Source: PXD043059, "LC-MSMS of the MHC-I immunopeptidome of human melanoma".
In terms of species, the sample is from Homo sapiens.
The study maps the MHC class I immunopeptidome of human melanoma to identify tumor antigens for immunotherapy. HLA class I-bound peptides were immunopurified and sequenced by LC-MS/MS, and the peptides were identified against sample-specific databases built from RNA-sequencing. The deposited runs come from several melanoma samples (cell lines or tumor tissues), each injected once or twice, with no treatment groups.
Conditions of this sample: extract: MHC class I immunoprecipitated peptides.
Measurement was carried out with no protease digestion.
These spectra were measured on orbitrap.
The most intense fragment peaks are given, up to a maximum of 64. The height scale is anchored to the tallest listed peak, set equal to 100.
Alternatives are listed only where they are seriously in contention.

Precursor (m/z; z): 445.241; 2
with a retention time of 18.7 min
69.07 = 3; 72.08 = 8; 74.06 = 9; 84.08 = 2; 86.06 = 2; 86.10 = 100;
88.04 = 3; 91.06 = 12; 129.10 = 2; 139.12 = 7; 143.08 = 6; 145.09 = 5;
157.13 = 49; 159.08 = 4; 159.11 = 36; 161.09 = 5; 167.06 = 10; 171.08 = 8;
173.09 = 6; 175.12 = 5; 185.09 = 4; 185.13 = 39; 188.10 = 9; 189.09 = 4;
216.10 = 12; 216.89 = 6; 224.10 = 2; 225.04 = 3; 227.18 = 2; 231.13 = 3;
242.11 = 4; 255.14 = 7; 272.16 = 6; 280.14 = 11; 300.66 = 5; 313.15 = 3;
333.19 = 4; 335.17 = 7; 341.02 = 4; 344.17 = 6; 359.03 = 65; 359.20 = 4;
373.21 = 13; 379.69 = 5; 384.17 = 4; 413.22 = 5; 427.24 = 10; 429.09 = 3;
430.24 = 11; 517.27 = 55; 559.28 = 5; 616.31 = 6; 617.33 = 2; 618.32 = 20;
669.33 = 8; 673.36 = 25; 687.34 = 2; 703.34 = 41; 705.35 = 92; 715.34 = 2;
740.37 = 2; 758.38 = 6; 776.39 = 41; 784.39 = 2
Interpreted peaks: 74.06 [imm(T)]; 86.10 [imm(L/I)]; 157.13 [a2]; 159.08 [AS internal]; 161.09 [ST-CO internal]; 171.08 [ST-H2O internal]; 173.09 [TA internal]; 175.12 [y1]; 185.09 [SP internal]; 185.13 [b2]; 189.09 [ST internal]; 255.14 [y2-NH3]; 272.16 [b3]; 300.66 [y6-H2O++]; 344.17 [y7-H2O++]; 359.20 [y3]; 373.21 [b4]; 379.69 [y8-H2O++]; 517.27 [y5]; 687.34 [y7-H2O]; 705.35 [y7]; 758.38 [y8-H2O]; 776.39 [y8]
Putative peptide: IASTASSPR
Probability: 0.95
Modifications: none; Elemental formula: C36H64N12O14; Calculated monoisotopic mass: 888.4665 Da; Intensity explained: 56%; Backbone bonds with an ion: 6 of 8; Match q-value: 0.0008; Protein's organism: Homo sapiens; Precursor neutral mass: 888.467 Da; Order not shown by the fragments: A5-S6, S7-P8